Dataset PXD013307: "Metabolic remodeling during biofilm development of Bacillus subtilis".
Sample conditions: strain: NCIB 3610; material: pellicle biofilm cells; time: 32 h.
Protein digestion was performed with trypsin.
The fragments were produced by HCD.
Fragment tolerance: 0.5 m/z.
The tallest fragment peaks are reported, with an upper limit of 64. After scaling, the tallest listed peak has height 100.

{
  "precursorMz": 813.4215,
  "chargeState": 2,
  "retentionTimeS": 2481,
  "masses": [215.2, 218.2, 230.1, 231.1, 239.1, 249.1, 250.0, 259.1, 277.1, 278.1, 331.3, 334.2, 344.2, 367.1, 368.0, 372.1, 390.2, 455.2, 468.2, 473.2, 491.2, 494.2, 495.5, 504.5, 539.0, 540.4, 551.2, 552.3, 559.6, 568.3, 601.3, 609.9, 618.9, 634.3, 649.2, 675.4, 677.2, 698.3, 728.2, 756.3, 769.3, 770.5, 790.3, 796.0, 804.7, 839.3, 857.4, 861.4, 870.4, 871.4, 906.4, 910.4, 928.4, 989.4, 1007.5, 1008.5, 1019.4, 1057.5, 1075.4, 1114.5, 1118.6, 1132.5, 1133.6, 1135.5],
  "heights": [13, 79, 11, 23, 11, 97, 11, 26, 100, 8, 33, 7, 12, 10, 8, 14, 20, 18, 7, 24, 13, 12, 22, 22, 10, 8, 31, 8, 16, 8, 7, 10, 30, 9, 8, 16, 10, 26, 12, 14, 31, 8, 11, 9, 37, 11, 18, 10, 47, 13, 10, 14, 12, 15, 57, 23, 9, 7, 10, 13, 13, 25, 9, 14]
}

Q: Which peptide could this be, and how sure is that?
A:
1. EFITQHTAFGYLAK (prob. 0.99)

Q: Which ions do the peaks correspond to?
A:
- b(2), 277.1
- a(2), 249.1
- y(2), 218.2
- y(9), 1007.5
- y(8), 870.4
- prec-H2O++, 804.7
- y(3), 331.3
- y(7), 769.3
- y(5), 551.2
- y(11)++, 618.9
- b(2)-H2O, 259.1
- y(6), 698.3
- b(10), 1132.5
- b(4)-H2O, 473.2
- y(9) M+1, 1008.5
- y(9)++, 504.5
- b(3), 390.2
- b(7), 857.4
- y(12)++, 675.4
- b(3)-H2O, 372.1
- y(10), 1135.5
- b(8)-H2O, 910.4
- b(6), 756.3
- b(10)-H2O, 1114.5
- b(4), 491.2
- y(8) M+1, 871.4
- b(8), 928.4
- a(6), 728.2
- y(4), 494.2
- b(7)-H2O, 839.3
- b(9), 1075.4
- b(10) M+1, 1133.6
- y(5) M+1, 552.3
- y(7) M+1, 770.5
- y(10)++, 568.3
- b(5)-H2O, 601.3
- b(9)-H2O, 1057.5

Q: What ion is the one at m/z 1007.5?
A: m/z 1007.5 is identified as y(9), representing the last 9 residues (HTAFGYLAK), charge 1+.

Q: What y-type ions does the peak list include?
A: y2, y3, y4, y5, y6, y7, y8, y9, y10, y11 and y12.

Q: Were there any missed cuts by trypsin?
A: No, none.

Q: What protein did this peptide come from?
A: High-affinity zinc uptake system protein ZnuA (znuA, O34966), residues 207 to 220.